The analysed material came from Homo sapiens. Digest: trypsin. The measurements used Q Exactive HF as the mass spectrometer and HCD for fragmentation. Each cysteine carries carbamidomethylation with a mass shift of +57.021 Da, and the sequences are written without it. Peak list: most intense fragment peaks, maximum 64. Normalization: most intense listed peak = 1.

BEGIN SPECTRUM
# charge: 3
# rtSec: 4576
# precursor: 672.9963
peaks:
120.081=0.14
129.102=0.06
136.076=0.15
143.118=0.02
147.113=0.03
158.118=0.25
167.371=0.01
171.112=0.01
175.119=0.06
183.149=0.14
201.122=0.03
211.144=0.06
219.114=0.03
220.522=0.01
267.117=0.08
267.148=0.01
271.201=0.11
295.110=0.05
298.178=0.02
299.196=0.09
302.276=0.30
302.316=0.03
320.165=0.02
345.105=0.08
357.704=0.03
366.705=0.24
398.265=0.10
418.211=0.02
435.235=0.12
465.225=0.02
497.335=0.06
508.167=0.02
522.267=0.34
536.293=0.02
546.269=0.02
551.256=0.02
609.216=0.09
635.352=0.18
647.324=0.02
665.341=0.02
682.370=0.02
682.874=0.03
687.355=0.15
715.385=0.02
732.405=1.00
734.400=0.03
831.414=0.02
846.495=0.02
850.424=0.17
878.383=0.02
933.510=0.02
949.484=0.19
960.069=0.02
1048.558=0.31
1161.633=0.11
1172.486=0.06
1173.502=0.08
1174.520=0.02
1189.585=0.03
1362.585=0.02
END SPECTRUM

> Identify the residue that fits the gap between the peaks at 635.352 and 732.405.
They sit 97.053 apart, and that matches proline (P) (residue mass 97.053).

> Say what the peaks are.
175.119 → y1 +R
435.235 → y3 +PY
522.267 → y4 +S
635.352 → y5 +L
732.405 → y6 +P
366.705 → y6²⁺
1189.585 → y11
295.110 → b2 +YM
1172.486 → b11
418.211 → y3-NH3
357.704 → y6-H2O²⁺
546.269 → b5-H2O
647.324 → b6-H2O
267.117 → a2
143.118 → IG-CO internal
171.112 → IG internal
183.149 → IP-CO internal
201.122 → VT internal
211.144 → IP internal
298.178 → PLS internal
345.105 → GGDD internal
136.076 → Y immonium

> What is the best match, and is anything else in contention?
1. YMIGVTYGGDDIPLSPYR, 0.99

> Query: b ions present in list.
b2 and b11.

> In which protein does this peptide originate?
Filamin-B (FLNB, O75369), residues 1588 to 1605.

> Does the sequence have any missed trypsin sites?
None were missed.

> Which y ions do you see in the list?
y1, y3, y4, y5, y6 and y11.